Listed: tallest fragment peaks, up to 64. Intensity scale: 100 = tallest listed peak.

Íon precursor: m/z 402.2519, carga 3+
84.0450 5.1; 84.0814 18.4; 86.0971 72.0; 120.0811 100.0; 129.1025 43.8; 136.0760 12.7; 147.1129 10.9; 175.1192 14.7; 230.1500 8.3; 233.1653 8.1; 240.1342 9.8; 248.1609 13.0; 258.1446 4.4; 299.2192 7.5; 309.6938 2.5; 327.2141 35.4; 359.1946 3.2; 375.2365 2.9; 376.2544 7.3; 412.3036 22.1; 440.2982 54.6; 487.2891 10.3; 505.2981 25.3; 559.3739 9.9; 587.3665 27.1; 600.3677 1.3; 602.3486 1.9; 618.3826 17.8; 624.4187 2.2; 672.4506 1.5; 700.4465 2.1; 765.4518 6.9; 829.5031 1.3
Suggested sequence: RVAIFIEKTK [99%]
Modifications: none
Molecular formula: C56H97N15O14
Intensity explained: 92%
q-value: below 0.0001
Protein: Protein RCC2 (Rcc2, Q8BK67)
Measured neutral mass: 1203.734 Da
Order not fixed by the main ion series: R1-A3
Explained peaks: {"147.1129": "y1", "248.1609": "y2", "376.2544": "y3", "505.2981": "y4", "618.3826": "y5", "309.6938": "y5(2+)", "765.4518": "y6", "327.2141": "b3", "440.2982": "b4", "587.3665": "b5", "700.4465": "b6", "129.1025": "y1-18", "230.1500": "y2-18", "487.2891": "y4-18", "600.3677": "y5-18", "120.0811": "b2-17(2+)", "299.2192": "a3", "412.3036": "a4", "559.3739": "a5", "240.1342": "internal EK-18", "258.1446": "internal EK", "359.1946": "internal EKT", "84.0450": "E-18 immonium", "84.0814": "K-17 immonium", "86.0971": "L/I immonium"}

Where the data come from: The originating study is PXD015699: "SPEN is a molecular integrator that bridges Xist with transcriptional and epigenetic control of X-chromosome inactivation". Sample organism: Mus musculus. The sample: material: nuclear extract; extract: GFP-trap immunoprecipitate. The sample was digested using trypsin. The instrument was Q Exactive HF-X, and the fragmentation method was HCD.